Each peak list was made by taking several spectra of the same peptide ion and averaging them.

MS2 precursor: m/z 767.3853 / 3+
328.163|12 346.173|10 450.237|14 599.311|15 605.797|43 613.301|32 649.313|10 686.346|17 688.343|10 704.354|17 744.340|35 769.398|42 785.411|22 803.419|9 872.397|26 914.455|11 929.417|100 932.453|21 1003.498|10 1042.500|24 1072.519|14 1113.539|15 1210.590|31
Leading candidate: MLTVTASVEASPAIGQMYFQR (confidence 0.99)
Elemental formula: C101H162N26O31S2
Theoretical neutral mass: 2299.1341 Da
Intensity explained: 90%
Bond coverage: 13 of 20
Fragment matches: 328.16 is b3-H2O | 346.17 is b3 | 450.24 is y3 | 599.31 is b6-H2O | 605.80 is y10²⁺ | 613.30 is y4 | 649.31 is y11²⁺ | 686.35 is b7-H2O | 704.35 is b7 | 744.34 is y5 | 785.41 is b8-H2O | 803.42 is b8 | 872.40 is y6 | 914.46 is b9-H2O | 929.42 is y7 | 932.45 is b9 | 1003.50 is b10 | 1042.50 is y8 | 1072.52 is b11-H2O | 1113.54 is y9 | 1210.59 is y10

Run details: Sample source (organism): Zea mays. Method used for fragmentation: CID.